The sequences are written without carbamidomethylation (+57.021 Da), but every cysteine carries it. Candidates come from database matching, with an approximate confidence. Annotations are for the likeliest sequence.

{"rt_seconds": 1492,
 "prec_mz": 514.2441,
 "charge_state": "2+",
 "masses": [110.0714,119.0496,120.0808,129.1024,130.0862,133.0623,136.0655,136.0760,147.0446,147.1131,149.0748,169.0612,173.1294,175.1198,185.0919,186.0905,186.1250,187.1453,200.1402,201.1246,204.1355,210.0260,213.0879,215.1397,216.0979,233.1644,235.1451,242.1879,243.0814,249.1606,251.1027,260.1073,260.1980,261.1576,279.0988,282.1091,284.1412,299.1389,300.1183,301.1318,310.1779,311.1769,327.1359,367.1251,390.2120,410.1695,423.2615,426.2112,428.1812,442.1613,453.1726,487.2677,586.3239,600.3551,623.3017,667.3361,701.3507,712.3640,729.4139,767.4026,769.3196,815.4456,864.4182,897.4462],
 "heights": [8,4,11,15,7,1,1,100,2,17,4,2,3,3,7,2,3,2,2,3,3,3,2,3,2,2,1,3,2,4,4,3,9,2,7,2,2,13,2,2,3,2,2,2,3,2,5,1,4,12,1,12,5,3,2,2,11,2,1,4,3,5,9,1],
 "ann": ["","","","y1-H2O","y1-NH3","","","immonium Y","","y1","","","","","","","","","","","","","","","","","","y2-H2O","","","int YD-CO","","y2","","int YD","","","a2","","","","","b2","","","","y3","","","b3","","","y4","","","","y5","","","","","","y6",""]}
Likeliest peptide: YYDYYLK
Match probability: 99%
Other possibilities: none
Mods: none; Chemical formula: C52H66N8O14; Calculated mass: 1026.4698 Da; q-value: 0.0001; Measured neutral mass: 1026.474 Da; Stretches of unproven order: none

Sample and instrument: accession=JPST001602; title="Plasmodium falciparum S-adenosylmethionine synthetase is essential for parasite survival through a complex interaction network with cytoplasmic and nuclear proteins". For digestion, trypsin was used. Fragment ions were generated by HCD.